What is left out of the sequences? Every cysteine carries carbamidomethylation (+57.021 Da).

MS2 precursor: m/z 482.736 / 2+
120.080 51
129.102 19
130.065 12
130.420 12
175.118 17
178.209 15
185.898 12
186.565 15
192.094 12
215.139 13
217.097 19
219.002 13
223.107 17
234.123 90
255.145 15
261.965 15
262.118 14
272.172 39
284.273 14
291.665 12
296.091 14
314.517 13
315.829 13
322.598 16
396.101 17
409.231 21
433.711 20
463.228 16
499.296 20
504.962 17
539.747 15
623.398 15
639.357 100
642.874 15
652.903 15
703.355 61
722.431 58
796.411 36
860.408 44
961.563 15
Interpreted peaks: 639.357 [y6-CH4SO] | 234.123 [a2] | 703.355 [y6] | 120.080 [Imm-F] | 272.172 [y2] | 499.296 [y4] | 175.118 [y1] | 255.145 [y2-NH3] | 262.118 [b2]
Possible sequences:
1. NFGM(+15.99)NLPR	98%
Molecular formula: C41H65N13O12S
Taxon: Flavobacterium johnsoniae
Residues the ladder does not order: N1-F2, G3-M4, N5-L6

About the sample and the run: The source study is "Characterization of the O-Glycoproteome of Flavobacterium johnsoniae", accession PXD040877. The material is from Flavobacterium johnsoniae UW101. Recorded for this sample: strain: UW101; extract: SDS-PAGE gel bands, trypsin digest. The enzyme used for digestion was trypsin. Data were collected on Orbitrap Fusion Lumos.